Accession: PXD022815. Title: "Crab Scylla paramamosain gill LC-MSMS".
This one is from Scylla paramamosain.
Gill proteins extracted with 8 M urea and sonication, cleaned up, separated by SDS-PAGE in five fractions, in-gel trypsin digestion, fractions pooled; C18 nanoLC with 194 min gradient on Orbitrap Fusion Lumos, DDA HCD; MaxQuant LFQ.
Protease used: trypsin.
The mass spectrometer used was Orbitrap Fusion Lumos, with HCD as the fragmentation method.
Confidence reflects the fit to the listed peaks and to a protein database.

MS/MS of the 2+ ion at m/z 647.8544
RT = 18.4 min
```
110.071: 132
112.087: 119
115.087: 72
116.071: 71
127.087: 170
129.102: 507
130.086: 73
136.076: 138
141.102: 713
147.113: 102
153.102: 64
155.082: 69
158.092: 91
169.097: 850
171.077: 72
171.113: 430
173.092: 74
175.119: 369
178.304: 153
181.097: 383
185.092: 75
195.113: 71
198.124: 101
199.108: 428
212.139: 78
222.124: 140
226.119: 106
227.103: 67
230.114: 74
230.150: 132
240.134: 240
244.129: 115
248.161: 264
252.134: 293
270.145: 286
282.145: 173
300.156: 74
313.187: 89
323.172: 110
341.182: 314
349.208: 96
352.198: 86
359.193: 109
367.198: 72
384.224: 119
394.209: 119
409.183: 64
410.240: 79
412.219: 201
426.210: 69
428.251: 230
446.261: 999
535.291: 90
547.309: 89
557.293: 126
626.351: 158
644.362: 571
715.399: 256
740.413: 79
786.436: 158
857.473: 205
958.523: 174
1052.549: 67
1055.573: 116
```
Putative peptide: APAPTAAAPTPTTK (99%)
PTMs: none
Theoretical neutral mass: 1293.6929 Da
Precursor error: +1.1 ppm
Share of listed intensity explained: 75%
Bonds covered: 12 of 13
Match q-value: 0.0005
Observed mass: 1293.694 Da
Order not fixed by the main ion series: A1-P2
Explained peaks: 446.261 y4, 169.097 b2, 141.102 a2, 644.362 y6, 129.102 y1-18, 171.113 int PT-28, 199.108 int PT, 181.097 int PT-18, 341.182 int APTA, 252.134 int APT-18, 270.145 int APT, 248.161 y2, 715.399 y7, 240.134 b3, 428.251 y4-18, 857.473 y9, 412.219 int PTAAA, 958.523 y10, 282.145 int TPT-18, 786.436 y8, 626.351 y6-18, 222.124 b3-18, 230.150 y2-18, 1055.573 y11, 244.129 int TAA, 226.119 int TAA-18, 147.113 y1, 349.208 y3, 547.309 y5, 212.139 a3, 173.092 int TA, 300.156 int TPT, 130.086 y1-17, 367.198 int PAPT, 155.082 int TA-18